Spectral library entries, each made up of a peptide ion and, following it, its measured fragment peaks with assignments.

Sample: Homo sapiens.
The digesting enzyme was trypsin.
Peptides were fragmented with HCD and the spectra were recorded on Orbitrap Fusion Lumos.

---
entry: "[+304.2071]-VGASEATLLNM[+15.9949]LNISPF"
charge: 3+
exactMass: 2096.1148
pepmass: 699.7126
productMz: [117.09,120.08,148.97,157.10,176.41,178.40,178.41,185.09,187.14,199.07,199.79,206.73,217.13,228.13,229.05,229.15,230.17,243.09,262.09,263.14,267.35,270.84,315.38,336.09,336.77,350.17,365.71,375.17,384.06,404.28,410.23,430.96,451.32,451.75,460.75,508.79,532.34,564.40,611.44,619.37,681.32,691.97,704.38,748.42,764.45,810.40,819.46,838.71,839.70,877.53,902.49,920.50,929.69,1005.58,1015.58,1033.59,1167.11,1240.69,1298.58,1444.29,1461.82,1548.40,1784.23,1822.21]
rel: [1.5,5.3,1.5,2.3,1.8,31.9,100.0,2.7,1.9,1.8,2.4,2.0,2.9,3.1,2.1,1.9,2.1,1.8,4.4,37.9,1.7,1.8,1.9,2.1,1.9,3.2,6.1,4.0,2.1,3.5,2.2,1.8,9.5,6.9,2.2,2.3,8.3,2.1,2.0,3.8,2.3,2.0,4.5,5.6,2.4,2.0,5.4,1.9,1.8,1.9,6.4,9.2,4.2,2.7,4.7,6.3,2.4,2.2,2.4,3.9,2.4,2.1,2.2,6.5]
assignment: [null,"F immonium",null,null,null,null,null,null,null,null,null,null,null,null,null,null,null,null,null,"y2",null,null,null,null,null,"y3",null,"internal LNM[+15.9949]",null,"b1",null,null,null,null,null,null,"b3",null,null,"b4",null,null,null,"b5",null,null,"b6",null,null,null,"b7-H2O","b7",null,null,"b8-H2O","b8",null,null,null,null,null,null,null,null]
Confidence in the match: 0.99

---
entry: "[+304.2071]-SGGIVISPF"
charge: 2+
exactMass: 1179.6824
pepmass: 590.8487
productMz: [110.07,120.08,136.08,157.10,166.09,178.41,178.41,185.09,188.07,201.12,217.13,230.17,263.14,282.18,300.19,305.21,350.17,359.73,392.25,435.24,449.27,491.79,504.31,506.29,546.36,617.39,619.37,689.39,690.45,717.44,718.44,742.48,803.53,831.53,874.57,890.56,900.55,918.56,1016.57]
rel: [1.5,2.6,1.9,10.4,3.0,6.6,2.4,7.4,1.2,2.9,1.2,1.7,100.0,1.2,1.2,1.3,14.7,1.4,4.8,3.8,2.2,1.1,1.4,17.3,4.0,1.5,70.4,1.2,7.0,1.3,80.6,2.6,3.8,24.6,1.3,3.7,7.5,16.3,1.0]
assignment: [null,"F immonium",null,"internal SP-CO","y1",null,null,"internal SP",null,"internal IS",null,null,"y2","internal VIS-H2O","internal VIS","intact tag","y3",null,"b1",null,"b2",null,null,"b3",null,null,"b4",null,"a5",null,"b5",null,"a6","b6",null,"a7","b7-H2O","b7",null]
Confidence in the match: 0.99

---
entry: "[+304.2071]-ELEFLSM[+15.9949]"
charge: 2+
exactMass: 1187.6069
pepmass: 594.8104
productMz: [110.07,120.08,136.04,136.08,143.08,149.03,153.07,154.05,159.09,165.05,166.05,171.08,178.41,178.41,182.08,189.09,198.08,199.07,200.04,201.12,217.06,230.17,233.16,233.18,235.07,244.13,253.09,263.07,293.11,305.21,323.23,348.16,366.17,406.26,410.26,434.26,451.32,519.35,547.34,553.81,618.38,648.39,675.38,676.38,746.44,777.45,795.46,805.44,823.45,832.53,874.50,908.54,936.54,974.56,995.57,1005.56,1023.57,1033.50]
rel: [1.5,24.0,1.4,2.0,1.4,3.7,1.1,2.2,1.3,1.5,55.2,9.6,16.2,5.4,2.5,30.3,5.7,1.2,1.2,1.7,3.6,3.1,1.5,1.1,11.4,2.3,78.1,3.4,1.4,2.9,2.4,2.9,3.4,3.9,1.0,22.6,4.3,3.6,22.1,1.1,2.1,10.2,1.2,100.0,1.3,1.4,24.2,2.6,85.2,1.2,1.8,7.0,16.7,1.0,1.5,3.4,3.3,1.1]
assignment: [null,"F immonium",null,null,null,null,null,null,null,null,"y1",null,null,null,null,"y2-CH4SO",null,null,null,"internal LS",null,null,null,null,"y2-H2O",null,"y2",null,null,"intact tag",null,"y3-H2O","y3","a1",null,"b1",null,"a2","b2",null,null,"a3",null,"b3",null,null,"a4","b4-H2O","b4",null,null,"a5","b5",null,"a6","b6-H2O","b6",null]
Confidence in the match: 0.99

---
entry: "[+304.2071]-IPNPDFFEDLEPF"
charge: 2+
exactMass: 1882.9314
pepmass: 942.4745
productMz: [120.08,166.09,170.68,178.40,178.40,178.41,181.10,199.79,201.12,205.79,209.09,212.10,213.09,216.08,227.07,237.47,243.13,246.52,249.12,263.14,267.15,277.12,305.21,314.15,360.16,374.13,390.30,392.15,412.73,413.23,418.30,421.24,421.74,424.18,461.22,495.28,507.22,539.21,564.34,571.25,601.40,629.39,636.27,690.38,713.58,718.32,751.29,752.30,802.48,841.47,847.36,929.46,962.39,988.54,994.42,1135.61,1136.61,1205.51,1379.68,1380.68,1493.76,1622.81,1821.05,1821.67]
rel: [16.3,6.7,1.1,3.2,16.1,100.0,1.4,1.7,2.5,1.2,2.0,3.5,9.0,1.2,1.4,1.1,1.8,1.2,1.5,74.2,2.6,2.8,4.5,1.7,5.0,1.6,13.5,7.0,2.4,3.1,57.2,6.8,7.5,4.2,3.3,2.9,2.1,2.8,1.3,2.7,2.3,30.4,2.2,1.7,1.3,2.3,4.2,4.7,1.3,20.9,1.5,2.3,4.5,9.1,1.6,1.8,2.2,1.5,4.1,6.5,2.8,4.9,1.3,4.2]
assignment: ["F immonium","y1",null,null,null,null,null,null,null,null,null,"internal PN","internal PD",null,null,null,"internal LE",null,"internal FE-CO","y2",null,"internal FE","intact tag",null,"internal PDF","internal FED-H2O","a1","internal FED",null,null,"b1",null,null,"internal FFE",null,null,"internal PDFF","internal DFFE",null,"internal PNPDF","a3","b3","internal PDFFE",null,null,"internal PNPDFF","internal PDFFED",null,null,"b5",null,null,null,"b6",null,"b7","b7 iso1",null,"b9","b9 iso1",null,null,null,null]
Confidence in the match: 0.99